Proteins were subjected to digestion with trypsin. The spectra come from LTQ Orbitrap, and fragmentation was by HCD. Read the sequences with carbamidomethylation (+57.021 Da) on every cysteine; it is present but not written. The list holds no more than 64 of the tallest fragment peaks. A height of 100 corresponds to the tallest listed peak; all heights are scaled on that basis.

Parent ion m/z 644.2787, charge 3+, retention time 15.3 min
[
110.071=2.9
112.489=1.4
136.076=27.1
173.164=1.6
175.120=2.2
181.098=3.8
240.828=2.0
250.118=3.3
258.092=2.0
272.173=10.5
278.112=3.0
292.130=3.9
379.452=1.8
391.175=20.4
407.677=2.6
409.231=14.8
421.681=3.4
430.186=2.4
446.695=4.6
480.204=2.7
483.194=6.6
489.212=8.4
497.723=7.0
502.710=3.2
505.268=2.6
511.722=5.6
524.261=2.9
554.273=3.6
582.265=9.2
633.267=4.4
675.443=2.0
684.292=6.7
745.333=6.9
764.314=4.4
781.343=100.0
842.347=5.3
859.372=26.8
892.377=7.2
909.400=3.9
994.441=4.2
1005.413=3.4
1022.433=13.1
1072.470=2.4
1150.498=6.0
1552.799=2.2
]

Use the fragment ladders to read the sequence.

The precursor at m/z 644.2787, charge 3+, has a neutral mass of 1929.814 Da.

Here is the y series, read from the C-terminus and starting from water plus a proton (19.018):
y1 175.120: +156.102 = R
y2 272.173: +97.053 = P
y3 409.231: +137.058 = H
y4 524.261: +115.030 = D
y5 684.292: +160.031 = C(+57.02)
y6 781.343: +97.051 = P
y7 909.400: +128.057 = Q
y8 1072.470: +163.070 = Y
Whole peptide (MH+) minus the last y ion: 858.35 = a gap, not read here

The b series goes from the N-terminus, and its starting value is a proton (1.007):
b 483.194: +482.187 = a gap, not read here
b 582.265: +99.071 = V
b 745.333: +163.068 = Y
b 859.372: +114.039 = N
b 1022.433: +163.061 = Y
b 1150.498: +128.065 = Q

So far the sequence reads [gap 482.187]VYNYQPCDHPR, with masses in place of the unread parts.

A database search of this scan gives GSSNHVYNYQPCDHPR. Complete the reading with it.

482.187: GSSNH, 482.187 by calculation
The peptide's calculated mass is 1929.818 Da.

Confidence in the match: 0.99
Peaks accounted for: 175.120 = y1, 272.173 = y2, 409.231 = y3, 524.261 = y4, 684.292 = y5, 781.343 = y6, 391.175 = y6^2, 909.400 = y7, 1072.470 = y8, 483.194 = b5, 582.265 = b6, 745.333 = b7, 859.372 = b8, 430.186 = b8^2, 1022.433 = b9, 511.722 = b9^2, 1150.498 = b10, 764.314 = y6-17, 892.377 = y7-17, 446.695 = y7-17^2, 842.347 = b8-17, 421.681 = b8-17^2, 1005.413 = b9-17, 502.710 = b9-18^2, 554.273 = a6, 994.441 = a9, 258.092 = internal PC, 292.130 = internal YQ, 110.071 = immonium H, 136.076 = immonium Y